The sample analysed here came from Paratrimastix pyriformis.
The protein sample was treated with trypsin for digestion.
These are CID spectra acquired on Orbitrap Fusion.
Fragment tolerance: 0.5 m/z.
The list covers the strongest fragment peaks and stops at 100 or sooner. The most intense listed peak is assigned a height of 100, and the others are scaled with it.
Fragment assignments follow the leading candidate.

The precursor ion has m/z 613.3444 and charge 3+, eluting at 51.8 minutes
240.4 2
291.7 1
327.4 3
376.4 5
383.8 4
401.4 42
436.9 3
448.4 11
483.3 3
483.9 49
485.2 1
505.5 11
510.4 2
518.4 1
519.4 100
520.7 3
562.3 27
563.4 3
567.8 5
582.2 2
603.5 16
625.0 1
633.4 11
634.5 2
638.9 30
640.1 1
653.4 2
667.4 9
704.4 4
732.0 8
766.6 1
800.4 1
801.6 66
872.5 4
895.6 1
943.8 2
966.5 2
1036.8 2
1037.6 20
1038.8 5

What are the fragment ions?
- b(4) 2+, 327.4
- y(1), 376.4
- b(5) 2+, 383.8
- y(6) 2+, 401.4
- y(7) 2+, 436.9
- b(6) 2+, 448.4
- b(7) 2+, 483.9
- y(2), 505.5
- b(8) 2+, 519.4
- y(3), 562.3
- y(3) isotope, 563.4
- b(9) 2+, 567.8
- b(10) 2+, 603.5
- y(4), 633.4
- y(4) isotope, 634.5
- b(11) 2+, 638.9
- b(4), 653.4
- b(12) 2+, 667.4
- y(5), 704.4
- b(13) 2+ or y(13)-H2O 2+, 732.0
- y(6), 801.6
- y(7), 872.5
- b(7), 966.5
- b(8), 1037.6
- b(8) isotope, 1038.8

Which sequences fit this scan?
* (+229.16)-QSHALEAAPAAGEK(+229.16)	99%

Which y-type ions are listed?
y1, y2, y3, y4, y5, y6 and y7.